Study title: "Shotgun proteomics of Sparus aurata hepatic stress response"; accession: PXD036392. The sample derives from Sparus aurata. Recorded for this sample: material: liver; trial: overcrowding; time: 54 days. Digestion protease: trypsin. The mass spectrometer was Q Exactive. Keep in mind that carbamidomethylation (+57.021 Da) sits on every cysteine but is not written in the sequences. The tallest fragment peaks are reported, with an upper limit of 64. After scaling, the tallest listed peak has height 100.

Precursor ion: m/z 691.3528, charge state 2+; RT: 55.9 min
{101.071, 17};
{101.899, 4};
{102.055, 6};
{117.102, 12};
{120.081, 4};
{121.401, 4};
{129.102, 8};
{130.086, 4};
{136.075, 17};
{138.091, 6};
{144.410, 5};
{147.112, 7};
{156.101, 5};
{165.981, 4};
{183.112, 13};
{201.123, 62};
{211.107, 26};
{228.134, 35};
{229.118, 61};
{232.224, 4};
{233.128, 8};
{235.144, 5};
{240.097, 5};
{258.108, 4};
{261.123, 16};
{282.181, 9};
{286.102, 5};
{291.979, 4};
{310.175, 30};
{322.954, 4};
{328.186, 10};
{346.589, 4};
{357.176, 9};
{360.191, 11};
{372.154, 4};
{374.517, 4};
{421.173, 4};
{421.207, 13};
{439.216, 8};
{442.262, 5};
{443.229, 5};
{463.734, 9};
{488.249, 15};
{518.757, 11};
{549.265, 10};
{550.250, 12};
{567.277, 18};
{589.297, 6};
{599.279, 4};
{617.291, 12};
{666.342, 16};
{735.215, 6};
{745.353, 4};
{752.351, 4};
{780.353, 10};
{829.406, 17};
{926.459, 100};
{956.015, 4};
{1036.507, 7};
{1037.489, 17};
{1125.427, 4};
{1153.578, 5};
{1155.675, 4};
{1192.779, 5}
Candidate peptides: {"EVVQPYVQEYK": "99%"}
Modifications: none; Chemical formula: C64H96N14O20; Precursor error: -1.1 ppm; Share of listed intensity explained: 81%; Bonds covered: 9 of 10; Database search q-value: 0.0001; Order taken from the database: E1-V2
Annotated peaks:
147.112	y1
310.175	y2
439.216	y3
567.277	y4
666.342	y5
829.406	y6
926.459	y7
463.734	y7++
1153.578	y9
229.118	b2
328.186	b3
129.102	y1-H2O
130.086	y1-NH3
421.207	y3-H2O
549.265	y4-H2O
550.250	y4-NH3
1036.507	y8-H2O
1037.489	y8-NH3
518.757	y8-H2O++
211.107	b2-H2O
102.055	a1
201.123	a2
228.134	internal VQ
233.128	internal PY-CO
240.097	internal QE-H2O
258.108	internal QE
261.123	internal PY
357.176	internal VQE
360.191	internal PYV
421.173	internal QEY
488.249	internal VQPY
617.291	internal PYVQE
780.353	internal PYVQEY
101.071	Q immonium
136.075	Y immonium